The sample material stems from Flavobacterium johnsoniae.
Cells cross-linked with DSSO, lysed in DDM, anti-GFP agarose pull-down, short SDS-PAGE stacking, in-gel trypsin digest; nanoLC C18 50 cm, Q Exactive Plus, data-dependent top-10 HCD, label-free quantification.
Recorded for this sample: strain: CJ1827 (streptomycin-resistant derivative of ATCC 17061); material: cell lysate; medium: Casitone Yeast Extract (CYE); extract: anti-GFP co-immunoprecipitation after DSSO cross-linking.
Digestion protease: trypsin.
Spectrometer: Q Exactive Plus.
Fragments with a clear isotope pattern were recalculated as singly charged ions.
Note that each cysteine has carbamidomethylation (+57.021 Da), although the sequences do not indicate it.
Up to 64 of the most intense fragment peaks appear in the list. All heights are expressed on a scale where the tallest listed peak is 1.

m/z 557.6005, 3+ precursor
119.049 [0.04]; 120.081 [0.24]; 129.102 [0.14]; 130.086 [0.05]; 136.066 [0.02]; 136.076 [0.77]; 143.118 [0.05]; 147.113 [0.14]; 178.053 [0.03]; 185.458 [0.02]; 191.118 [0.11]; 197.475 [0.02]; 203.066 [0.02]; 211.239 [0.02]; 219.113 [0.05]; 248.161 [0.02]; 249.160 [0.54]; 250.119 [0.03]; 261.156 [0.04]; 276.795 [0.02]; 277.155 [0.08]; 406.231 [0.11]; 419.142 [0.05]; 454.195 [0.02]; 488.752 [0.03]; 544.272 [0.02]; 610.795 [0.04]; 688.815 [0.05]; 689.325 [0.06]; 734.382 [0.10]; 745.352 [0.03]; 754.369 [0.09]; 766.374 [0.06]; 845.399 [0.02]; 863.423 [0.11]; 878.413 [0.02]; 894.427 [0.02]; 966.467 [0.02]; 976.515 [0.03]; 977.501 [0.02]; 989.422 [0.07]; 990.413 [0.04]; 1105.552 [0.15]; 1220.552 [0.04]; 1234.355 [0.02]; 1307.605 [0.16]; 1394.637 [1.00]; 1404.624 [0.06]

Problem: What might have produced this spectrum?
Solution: YLSSDELEGRDTGTK (confident)

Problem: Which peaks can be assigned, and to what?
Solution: 129.102 y1-H2O, 130.086 y1-NH3, 136.076 immonium Y, 147.113 y1, 203.066 SD internal, 248.161 y2, 249.160 a2, 277.155 b2, 406.231 y4, 419.142 SSDE internal, 488.752 y9++, 544.272 y10-H2O++, 610.795 y11++, 688.815 y13-H2O++, 734.382 y7, 745.352 y14-H2O++, 754.369 y14++, 845.399 y8-H2O, 863.423 y8, 976.515 y9, 1105.552 y10, 1307.605 y12, 1394.637 y13

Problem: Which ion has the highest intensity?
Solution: That peak, m/z 1394.637, is y13: the last 13 residues (SSDELEGRDTGTK), charge 1+.

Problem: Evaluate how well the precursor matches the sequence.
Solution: From the calculated m/z, 557.6004, an error of +0.1 ppm follows.

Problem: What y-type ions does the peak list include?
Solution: y1, y2, y4, y7, y8, y9, y10, y11, y12, y13 and y14.